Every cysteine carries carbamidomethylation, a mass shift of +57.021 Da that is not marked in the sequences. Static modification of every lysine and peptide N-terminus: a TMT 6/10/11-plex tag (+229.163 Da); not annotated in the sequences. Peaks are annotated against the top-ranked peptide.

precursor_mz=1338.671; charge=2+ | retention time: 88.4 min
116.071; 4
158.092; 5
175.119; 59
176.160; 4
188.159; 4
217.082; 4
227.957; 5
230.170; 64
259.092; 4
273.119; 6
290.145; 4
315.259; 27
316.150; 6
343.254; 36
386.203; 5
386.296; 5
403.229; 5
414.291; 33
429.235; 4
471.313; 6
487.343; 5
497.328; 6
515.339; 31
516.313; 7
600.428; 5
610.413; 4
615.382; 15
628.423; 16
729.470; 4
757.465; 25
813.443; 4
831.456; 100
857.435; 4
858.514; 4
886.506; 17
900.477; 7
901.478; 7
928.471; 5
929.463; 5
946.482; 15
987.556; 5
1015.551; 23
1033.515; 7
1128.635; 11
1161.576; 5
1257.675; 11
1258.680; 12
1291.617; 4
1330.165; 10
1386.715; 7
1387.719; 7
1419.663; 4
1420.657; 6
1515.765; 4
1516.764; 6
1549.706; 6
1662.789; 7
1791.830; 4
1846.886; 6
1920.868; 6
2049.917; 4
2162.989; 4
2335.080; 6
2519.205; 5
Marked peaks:
y1	175.119
y2	290.145
y3	403.229
y4	516.313
y5	615.382
y7	831.456
y8	946.482
y9	1033.515
y10	1161.576
y12	1419.663
b1	343.254
b2	414.291
b3	515.339
b4	628.423
b5	757.465
b6	886.506
b7	1015.551
b8	1128.635
b9	1257.675
b10	1386.715
b11	1515.765
y1-NH3	158.092
y2-NH3	273.119
y3-NH3	386.203
y7-H2O	813.443
y8-H2O	928.471
y8-NH3	929.463
b3-H2O	497.328
b4-H2O	610.413
a1	315.259
a2	386.296
a3	487.343
a4	600.428
a5	729.470
a6	858.514
a7	987.556
prec-NH3++	1330.165
SE internal	217.082
EE internal	259.092
SEV internal	316.150
SEVL internal	429.235
intact tag	230.170
b9 isotope	1258.680
b10 isotope	1387.719
y12 isotope	1420.657
b11 isotope	1516.764
Likeliest peptide: IATLEEELEEEQSN[Deamidated]SEVLLDR (prob. 0.99)
Modifications: deamidation on N14 | Elemental formula: C110[13C]4H187N26[15N]O46 | Matched intensity: 88% | Cleavages seen: 19 of 20 | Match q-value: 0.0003 | Observed mass: 2675.327 Da | Residues the ladder does not order: S15-E16

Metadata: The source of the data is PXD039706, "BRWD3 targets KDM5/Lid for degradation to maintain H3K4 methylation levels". The sample was obtained from Drosophila melanogaster. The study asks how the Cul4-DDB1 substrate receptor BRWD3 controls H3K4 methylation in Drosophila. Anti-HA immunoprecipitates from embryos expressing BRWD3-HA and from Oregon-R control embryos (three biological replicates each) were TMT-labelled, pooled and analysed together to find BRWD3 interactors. Digestion was done with trypsin. Measured on Orbitrap Fusion (HCD).